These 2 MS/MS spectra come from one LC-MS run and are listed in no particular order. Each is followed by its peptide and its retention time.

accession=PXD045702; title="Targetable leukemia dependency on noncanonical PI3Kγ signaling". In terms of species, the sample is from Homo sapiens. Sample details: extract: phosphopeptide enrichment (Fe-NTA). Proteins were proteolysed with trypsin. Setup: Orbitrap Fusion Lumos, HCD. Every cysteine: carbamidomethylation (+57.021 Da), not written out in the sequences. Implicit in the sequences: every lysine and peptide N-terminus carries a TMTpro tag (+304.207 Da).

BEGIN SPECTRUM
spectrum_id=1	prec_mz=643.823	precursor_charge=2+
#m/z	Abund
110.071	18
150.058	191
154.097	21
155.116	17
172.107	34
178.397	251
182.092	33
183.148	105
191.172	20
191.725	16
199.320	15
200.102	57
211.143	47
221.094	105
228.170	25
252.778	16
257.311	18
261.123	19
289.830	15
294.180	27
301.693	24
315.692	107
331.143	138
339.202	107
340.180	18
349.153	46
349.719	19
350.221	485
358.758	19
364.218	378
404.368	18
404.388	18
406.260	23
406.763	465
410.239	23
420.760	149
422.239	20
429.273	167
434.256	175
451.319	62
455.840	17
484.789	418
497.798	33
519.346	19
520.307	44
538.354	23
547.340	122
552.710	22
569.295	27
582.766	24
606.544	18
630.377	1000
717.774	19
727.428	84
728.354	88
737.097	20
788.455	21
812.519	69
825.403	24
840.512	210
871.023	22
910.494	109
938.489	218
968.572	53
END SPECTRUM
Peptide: ELT(ph)PLQAM - very strong, 99%
Assigned peaks: 150.058 is y1, 221.094 is y2, 349.153 is y3, 434.256 is b1, 547.340 is b2, 728.354 is b3, 825.403 is b4, 938.489 is b5, 331.143 is y3-H2O, 630.377 is b3-H3PO4, 727.428 is b4-H3PO4, 840.512 is b5-H3PO4, 968.572 is b6-H3PO4, 406.260 is a1, 519.346 is a2, 910.494 is a5, 339.202 is int(PLQ), 410.239 is int(PLQA)
Retention time: 71.5 min

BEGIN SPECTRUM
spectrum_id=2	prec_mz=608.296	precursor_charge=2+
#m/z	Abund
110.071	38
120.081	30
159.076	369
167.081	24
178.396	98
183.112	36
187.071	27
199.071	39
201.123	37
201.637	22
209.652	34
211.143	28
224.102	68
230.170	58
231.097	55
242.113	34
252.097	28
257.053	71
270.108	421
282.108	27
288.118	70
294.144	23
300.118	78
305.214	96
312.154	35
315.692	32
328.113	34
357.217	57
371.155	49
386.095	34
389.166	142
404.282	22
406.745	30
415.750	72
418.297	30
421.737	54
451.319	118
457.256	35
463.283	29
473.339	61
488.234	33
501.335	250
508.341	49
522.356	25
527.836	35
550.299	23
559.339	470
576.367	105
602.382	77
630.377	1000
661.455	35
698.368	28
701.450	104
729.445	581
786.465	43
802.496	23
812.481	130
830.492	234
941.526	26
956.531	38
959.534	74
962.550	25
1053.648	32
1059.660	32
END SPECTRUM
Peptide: PVEVTES(ph)A - very strong, 99%
Assigned peaks: 257.053 is y2, 386.095 is y3, 501.335 is b2, 630.377 is b3, 729.445 is b4, 830.492 is b5, 959.534 is b6, 159.076 is y2-H3PO4, 288.118 is y3-H3PO4, 389.166 is y4-H3PO4, 488.234 is y5-H3PO4, 812.481 is b5-H2O, 941.526 is b6-H2O, 473.339 is a2, 602.382 is a3, 701.450 is a4, 802.496 is a5, 183.112 is int(VT-H2O), 201.123 is int(VT), 231.097 is int(TE), 305.214 is tag ion
Retention time: 33.1 min